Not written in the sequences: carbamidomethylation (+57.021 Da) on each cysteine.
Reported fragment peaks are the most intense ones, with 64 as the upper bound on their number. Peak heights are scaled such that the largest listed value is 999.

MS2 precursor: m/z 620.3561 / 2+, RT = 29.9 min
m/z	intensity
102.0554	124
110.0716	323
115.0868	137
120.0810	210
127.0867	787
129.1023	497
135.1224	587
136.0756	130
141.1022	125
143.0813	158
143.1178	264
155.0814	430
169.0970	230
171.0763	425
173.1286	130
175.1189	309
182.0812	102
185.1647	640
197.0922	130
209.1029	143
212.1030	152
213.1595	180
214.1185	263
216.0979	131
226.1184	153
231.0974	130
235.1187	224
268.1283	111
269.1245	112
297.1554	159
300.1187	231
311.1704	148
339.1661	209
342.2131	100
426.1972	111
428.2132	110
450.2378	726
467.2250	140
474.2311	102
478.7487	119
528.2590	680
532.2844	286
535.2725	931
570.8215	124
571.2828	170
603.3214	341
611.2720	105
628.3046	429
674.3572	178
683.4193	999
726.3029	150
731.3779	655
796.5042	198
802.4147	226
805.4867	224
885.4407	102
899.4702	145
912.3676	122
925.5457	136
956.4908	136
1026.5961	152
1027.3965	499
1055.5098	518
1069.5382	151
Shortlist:
1) VNTELPVKSPR | 0.99
PTMs: none; Chemical formula: C54H94N16O17; Calculated monoisotopic mass: 1238.6983 Da; Precursor mass error: -0.5 ppm; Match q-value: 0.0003; From protein: Myomesin-1 (Myom1, Q62234); Position in protein: 666-676; Protein's organism: Mus musculus; Precursor neutral mass: 1238.698 Da
What each peak is: 175.1189 y1; 683.4193 y6; 342.2131 y6 2+; 796.5042 y7; 925.5457 y8; 1026.5961 y9; 570.8215 y10 2+; 214.1185 b2; 197.0922 b2-NH3; 297.1554 b3-H2O; 426.1972 b4-H2O; 102.0554 immonium E

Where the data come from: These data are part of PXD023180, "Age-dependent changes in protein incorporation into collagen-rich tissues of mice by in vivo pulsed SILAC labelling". Taxonomy: Mus musculus. Bone/cartilage: DTT/IAA, 4 M GuHCl, trypsin; plasma and cryomilled skin: urea/SDS extraction, methanol/chloroform precipitation, trypsin; C18 SPE. Nano-LC (50 cm EASY-Spray, 60 min gradient) on Orbitrap Fusion Lumos or Q Exactive HF. Experimental condition: treatment: pulsed SILAC heavy lysine diet. Proteins were proteolysed with trypsin. Fragmentation was carried out by HCD.